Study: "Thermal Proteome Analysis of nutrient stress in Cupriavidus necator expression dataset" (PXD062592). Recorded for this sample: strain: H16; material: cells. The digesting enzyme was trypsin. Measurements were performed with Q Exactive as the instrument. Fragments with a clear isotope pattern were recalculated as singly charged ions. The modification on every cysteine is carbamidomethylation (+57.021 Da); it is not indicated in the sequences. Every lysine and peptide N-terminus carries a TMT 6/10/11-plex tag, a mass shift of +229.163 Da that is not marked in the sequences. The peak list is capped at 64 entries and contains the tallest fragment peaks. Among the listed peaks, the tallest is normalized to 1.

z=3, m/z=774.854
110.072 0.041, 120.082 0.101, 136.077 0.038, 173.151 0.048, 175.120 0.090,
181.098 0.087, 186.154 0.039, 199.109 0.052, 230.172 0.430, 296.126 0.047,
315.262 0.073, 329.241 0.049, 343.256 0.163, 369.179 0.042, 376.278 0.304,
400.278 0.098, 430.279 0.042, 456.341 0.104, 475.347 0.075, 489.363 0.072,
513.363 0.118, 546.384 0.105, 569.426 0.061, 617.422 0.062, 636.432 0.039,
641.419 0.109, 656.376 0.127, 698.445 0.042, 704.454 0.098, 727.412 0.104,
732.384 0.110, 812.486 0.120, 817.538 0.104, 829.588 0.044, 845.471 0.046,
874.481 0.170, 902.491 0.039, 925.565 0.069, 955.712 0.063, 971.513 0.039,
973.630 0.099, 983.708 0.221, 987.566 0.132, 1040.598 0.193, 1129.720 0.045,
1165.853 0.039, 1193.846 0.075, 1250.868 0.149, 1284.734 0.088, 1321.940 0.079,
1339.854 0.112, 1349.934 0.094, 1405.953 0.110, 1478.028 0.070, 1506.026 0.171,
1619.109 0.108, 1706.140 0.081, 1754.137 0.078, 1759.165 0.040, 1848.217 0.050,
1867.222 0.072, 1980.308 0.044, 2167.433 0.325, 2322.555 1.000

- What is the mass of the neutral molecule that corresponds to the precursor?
  Subtract 1.00728 from the m/z and multiply the result by 3: 2321.540 Da.

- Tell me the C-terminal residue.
  Lysine (K)

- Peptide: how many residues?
  Residues: 17.

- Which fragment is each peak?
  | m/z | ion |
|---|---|
| 376.278 | y1 |
| 475.347 | y2 |
| 546.384 | y3 |
| 617.422 | y4 |
| 704.454 | y5 |
| 817.538 | y6 |
| 973.630 | y8 |
| 1129.720 | y10 |
| 1339.854 | y12 |
| 1754.137 | y14 |
| 1867.222 | y15 |
| 1980.308 | y16 |
| 343.256 | b1 |
| 456.341 | b2 |
| 569.426 | b3 |
| 983.708 | b5 |
| 1193.846 | b7 |
| 1250.868 | b8 |
| 1349.934 | b9 |
| 1506.026 | b11 |
| 1619.109 | b12 |
| 1706.140 | b13 |
| 1848.217 | b15 |
| 1759.165 | b14-H2O |
| 315.262 | a1 |
| 955.712 | a5 |
| 1165.853 | a7 |
| 1321.940 | a9 |
| 1478.028 | a11 |
| 2322.555 | prec |
| 230.172 | cleaved tag |

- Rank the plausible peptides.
  LILGKPLGVGVLSAAVK, probability 0.99

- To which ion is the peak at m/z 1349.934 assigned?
  m/z 1349.934 is labelled b9, which refers to the first 9 residues (LILGKPLGV), charge 1+.

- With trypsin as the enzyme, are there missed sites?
  No missed sites.